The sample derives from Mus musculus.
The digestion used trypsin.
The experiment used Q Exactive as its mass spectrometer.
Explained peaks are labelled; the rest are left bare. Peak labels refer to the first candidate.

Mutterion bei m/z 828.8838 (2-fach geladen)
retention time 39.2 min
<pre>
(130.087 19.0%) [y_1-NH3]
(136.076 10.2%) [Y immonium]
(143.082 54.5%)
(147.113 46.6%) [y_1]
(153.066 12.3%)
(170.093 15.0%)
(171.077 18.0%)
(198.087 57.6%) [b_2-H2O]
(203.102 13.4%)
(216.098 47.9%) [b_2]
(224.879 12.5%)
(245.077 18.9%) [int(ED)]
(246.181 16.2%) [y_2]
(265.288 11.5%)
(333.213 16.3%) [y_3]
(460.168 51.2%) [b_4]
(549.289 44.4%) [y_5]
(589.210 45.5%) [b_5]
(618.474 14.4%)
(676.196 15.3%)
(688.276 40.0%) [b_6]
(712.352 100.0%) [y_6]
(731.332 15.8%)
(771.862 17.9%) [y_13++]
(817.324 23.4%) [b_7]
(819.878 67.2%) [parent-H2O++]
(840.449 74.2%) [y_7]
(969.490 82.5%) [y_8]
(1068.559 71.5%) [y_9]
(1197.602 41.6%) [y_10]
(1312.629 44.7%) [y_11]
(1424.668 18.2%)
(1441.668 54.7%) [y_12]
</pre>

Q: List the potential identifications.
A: (cam)-GTEDEVEKYSESVK
Reliability: 90%

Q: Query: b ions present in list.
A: b2, b4, b5, b6 and b7.